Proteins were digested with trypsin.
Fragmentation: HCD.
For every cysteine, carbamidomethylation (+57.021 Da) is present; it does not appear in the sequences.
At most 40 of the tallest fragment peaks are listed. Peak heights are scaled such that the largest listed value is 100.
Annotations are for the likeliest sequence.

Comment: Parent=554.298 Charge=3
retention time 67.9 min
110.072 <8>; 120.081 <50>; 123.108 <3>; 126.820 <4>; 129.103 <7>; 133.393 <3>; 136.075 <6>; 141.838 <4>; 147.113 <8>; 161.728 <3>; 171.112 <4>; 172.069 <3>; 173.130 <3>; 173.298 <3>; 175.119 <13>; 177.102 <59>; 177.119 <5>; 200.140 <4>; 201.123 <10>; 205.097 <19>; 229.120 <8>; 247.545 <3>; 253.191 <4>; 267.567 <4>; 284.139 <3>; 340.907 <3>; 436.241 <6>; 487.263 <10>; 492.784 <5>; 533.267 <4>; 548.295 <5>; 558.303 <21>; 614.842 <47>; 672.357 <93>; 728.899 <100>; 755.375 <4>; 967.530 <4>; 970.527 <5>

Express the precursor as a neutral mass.
Multiplying (m/z − 1.00728) by 3 gives a neutral mass of 1659.872 Da.

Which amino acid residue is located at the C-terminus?
Arginine [R].

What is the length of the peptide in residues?
Residues: 14.

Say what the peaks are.
120.081 [imm. F], 175.119 [y1], 177.102 [a2], 201.123 [int LD-CO], 205.097 [b2], 229.120 [int LD], 436.241 [y7^2], 487.263 [y4], 492.784 [y8^2], 548.295 [parent-H2O^3], 558.303 [y9^2], 614.842 [y10^2], 672.357 [y11^2], 728.899 [y12^2], 755.375 [y6-NH3], 967.530 [y8-NH3]

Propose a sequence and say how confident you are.
GFLDLMLVREPSQR [0.99]

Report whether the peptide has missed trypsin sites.
1, C-terminal to R9.

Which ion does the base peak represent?
The annotation at m/z 728.899 is y12^2, which stands for the last 12 residues (LDLMLVREPSQR), charge 2+.

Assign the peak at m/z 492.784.
That's y8^2 at m/z 492.784, in other words the last 8 residues (LVREPSQR), charge 2+.